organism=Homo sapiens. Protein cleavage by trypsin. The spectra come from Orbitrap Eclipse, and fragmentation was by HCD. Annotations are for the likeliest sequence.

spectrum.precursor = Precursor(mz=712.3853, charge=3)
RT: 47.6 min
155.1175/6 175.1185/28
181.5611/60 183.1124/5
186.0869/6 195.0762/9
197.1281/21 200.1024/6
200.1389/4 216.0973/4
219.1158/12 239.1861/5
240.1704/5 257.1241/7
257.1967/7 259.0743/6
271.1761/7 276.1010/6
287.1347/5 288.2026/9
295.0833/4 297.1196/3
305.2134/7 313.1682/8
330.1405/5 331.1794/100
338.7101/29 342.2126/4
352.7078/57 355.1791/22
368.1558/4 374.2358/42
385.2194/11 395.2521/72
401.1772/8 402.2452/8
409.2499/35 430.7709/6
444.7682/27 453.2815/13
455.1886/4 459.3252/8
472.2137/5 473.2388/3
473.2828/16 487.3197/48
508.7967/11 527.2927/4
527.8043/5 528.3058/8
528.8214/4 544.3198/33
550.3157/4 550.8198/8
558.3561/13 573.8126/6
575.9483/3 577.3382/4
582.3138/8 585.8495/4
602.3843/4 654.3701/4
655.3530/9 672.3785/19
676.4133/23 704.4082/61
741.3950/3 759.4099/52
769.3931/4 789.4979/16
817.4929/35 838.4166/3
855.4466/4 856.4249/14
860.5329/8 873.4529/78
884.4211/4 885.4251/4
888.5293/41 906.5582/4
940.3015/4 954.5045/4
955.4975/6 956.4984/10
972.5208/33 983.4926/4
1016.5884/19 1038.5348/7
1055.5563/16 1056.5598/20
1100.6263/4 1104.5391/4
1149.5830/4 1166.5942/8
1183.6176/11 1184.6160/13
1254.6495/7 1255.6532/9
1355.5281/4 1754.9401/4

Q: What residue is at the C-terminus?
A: The residue is arginine (R).

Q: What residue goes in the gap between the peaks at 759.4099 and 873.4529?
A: gap=114.0430; residue=asparagine (N); residue mass=114.0429

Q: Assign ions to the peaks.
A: [(175.12, "y1"), (288.20, "y2"), (402.25, "y3"), (473.28, "y4"), (544.32, "y5"), (672.38, "y6"), (759.41, "y7"), (873.45, "y8"), (972.52, "y9"), (271.18, "y2-NH3"), (385.22, "y3-NH3"), (527.29, "y5-NH3"), (655.35, "y6-NH3"), (741.40, "y7-H2O"), (855.45, "y8-H2O"), (856.42, "y8-NH3"), (954.50, "y9-H2O"), (955.50, "y9-NH3"), (573.81, "b7-NH3^2"), (257.12, "int. AAN"), (287.13, "int. SQA"), (330.14, "int. NSQ"), (401.18, "int. NSQA"), (305.21, "intact tag")]

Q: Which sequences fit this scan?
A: [+304.2071]-VRC[+57.0215]IAQMVNSQAANIR
Certainty: 90%
Not ruled out: none close

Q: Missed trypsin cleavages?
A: Yes: after R2 (1 in all).

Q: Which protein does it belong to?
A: Brefeldin A-inhibited guanine nucleotide-exchange protein 1 (ARFGEF1, Q9Y6D6), residues 1257 to 1272.